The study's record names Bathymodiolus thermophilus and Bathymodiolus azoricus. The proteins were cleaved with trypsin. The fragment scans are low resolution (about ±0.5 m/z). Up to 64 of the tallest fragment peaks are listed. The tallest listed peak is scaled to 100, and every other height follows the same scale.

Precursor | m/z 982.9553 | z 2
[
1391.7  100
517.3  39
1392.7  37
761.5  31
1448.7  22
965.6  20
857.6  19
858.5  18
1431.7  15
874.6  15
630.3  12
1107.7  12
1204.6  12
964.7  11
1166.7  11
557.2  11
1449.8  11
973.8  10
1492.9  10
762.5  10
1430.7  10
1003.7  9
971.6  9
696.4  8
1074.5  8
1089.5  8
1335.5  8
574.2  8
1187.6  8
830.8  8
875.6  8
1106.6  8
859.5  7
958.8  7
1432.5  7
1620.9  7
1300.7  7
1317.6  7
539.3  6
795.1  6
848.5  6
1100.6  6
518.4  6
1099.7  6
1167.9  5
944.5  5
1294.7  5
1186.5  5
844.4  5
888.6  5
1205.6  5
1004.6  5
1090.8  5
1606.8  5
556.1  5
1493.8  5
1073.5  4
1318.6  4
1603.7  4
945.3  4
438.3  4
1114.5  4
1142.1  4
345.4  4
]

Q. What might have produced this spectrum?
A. GDDANTPQYEIMIGDVAR, probability 99%

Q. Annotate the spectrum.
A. y3+ = 345.4; y5+ = 517.3; y6+ = 630.3; y7+ = 761.5; y8+ = 874.6; y9+ = 1003.7; y10+ = 1166.7; y11+ = 1294.7; y12+ = 1391.7; y12++ = 696.4; y13+ = 1492.9; y14+ = 1606.8; b6+ = 574.2; b11+ = 1204.6; b12+ = 1335.5; b13+ = 1448.7; b15+ = 1620.9; y8-NH3+ = 857.6; b6-H2O+ = 556.1; b6-NH3+ = 557.2; b9-H2O+ = 944.5; b10-H2O+ = 1073.5; b10-NH3+ = 1074.5; b11-H2O+ = 1186.5; b11-NH3+ = 1187.6; b12-H2O+ = 1317.6; b13-H2O+ = 1430.7; b13-NH3+ = 1431.7; b15-NH3+ = 1603.7; prec-H2O++ = 973.8; y5+ isotope = 518.4; y7+ isotope = 762.5; y8+ isotope = 875.6; b9-H2O+ isotope = 945.3; y9+ isotope = 1004.6; y10+ isotope = 1167.9; b11+ isotope = 1205.6; y12+ isotope = 1392.7; b13-NH3+ isotope = 1432.5; b13+ isotope = 1449.8; y13+ isotope = 1493.8

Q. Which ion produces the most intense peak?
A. Assignment for m/z 1391.7: y12+, i.e. the last 12 residues (PQYEIMIGDVAR), charge 1+.